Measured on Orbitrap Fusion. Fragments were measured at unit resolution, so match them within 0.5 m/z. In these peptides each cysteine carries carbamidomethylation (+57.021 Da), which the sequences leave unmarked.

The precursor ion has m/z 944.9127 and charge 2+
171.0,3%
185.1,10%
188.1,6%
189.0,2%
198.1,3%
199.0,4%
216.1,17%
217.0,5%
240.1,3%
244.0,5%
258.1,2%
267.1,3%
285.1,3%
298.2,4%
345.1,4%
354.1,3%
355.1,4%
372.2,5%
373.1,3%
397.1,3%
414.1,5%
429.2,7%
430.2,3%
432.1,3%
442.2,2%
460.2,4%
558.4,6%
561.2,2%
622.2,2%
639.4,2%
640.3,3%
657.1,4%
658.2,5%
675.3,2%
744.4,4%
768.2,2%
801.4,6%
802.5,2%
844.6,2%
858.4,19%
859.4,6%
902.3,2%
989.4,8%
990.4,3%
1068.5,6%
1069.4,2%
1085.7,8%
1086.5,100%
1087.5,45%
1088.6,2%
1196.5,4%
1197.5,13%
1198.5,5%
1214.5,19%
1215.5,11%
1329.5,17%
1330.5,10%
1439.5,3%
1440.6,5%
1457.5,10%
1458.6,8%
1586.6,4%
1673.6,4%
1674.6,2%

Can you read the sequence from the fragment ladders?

Given a precursor m/z of 944.9127 and a charge of 2+, the neutral mass equals 1887.811 Da.

y ions: C-terminus first, starting mass water plus a proton (19.018):
y(n) 185.1: +166.1 = an unassigned stretch
y(n) 298.2: +113.1 = L/I
y(n) 429.2: +131.0 = M
y(n) 558.4: +129.2 = E
y(n) 744.4: +186.0 = W
y(n) 801.4: +57.0 = G
y(n) 858.4: +57.0 = G
y(n) 989.4: +131.0 = M
y(n) 1086.5: +97.1 = P
y(n) 1214.5: +128.0 = K/Q
y(n) 1329.5: +115.0 = D
y(n) 1457.5: +128.0 = K/Q
y(n) 1586.6: +129.1 = E
Whole peptide (MH+) minus the last y ion: 302.2 = an unassigned stretch

b series from the N-terminal end, starting value H+ (1.007):
b2 216.1: +215.1 = perhaps K/Q + S, or N + T (order unknown)
b4 432.1: +216.0 = perhaps D + T, or E + S (order unknown)
b6 675.3: +243.2 = perhaps D + K/Q, or E + N, or G + W, or R + S (order unknown)

Between the cleavages of b 216.1 and y 1586.6, by the precursor mass: 87.1 = S

Partial sequence: {215.1}SE(K/Q)D(K/Q)PMGGWEML{166.1}. Read L as L or I.

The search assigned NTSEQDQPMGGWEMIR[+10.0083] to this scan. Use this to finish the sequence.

Gap 215.1 -> NT (215.091)
Gap 166.1 -> R[+10.0083] (166.109)
The peptide's calculated mass is 1887.812 Da.

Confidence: 99%
Ions assigned: 185.1 is y1, 298.2 is y2, 429.2 is y3, 558.4 is y4, 744.4 is y5, 801.4 is y6, 858.4 is y7, 989.4 is y8, 1086.5 is y9, 1214.5 is y10, 1329.5 is y11, 1457.5 is y12, 1586.6 is y13, 216.1 is b2, 432.1 is b4, 675.3 is b6, 1068.5 is y9-H2O, 1196.5 is y10-H2O, 1197.5 is y10-NH3, 1440.6 is y12-NH3, 198.1 is b2-H2O, 199.0 is b2-NH3, 285.1 is b3-H2O, 414.1 is b4-H2O, 658.2 is b6-NH3, 188.1 is a2, 430.2 is y3 M+1, 802.5 is y6 M+1, 859.4 is y7 M+1, 990.4 is y8 M+1, 1087.5 is y9 M+1, 1198.5 is y10-NH3 M+1, 1215.5 is y10 M+1, 1330.5 is y11 M+1, 1458.6 is y12 M+1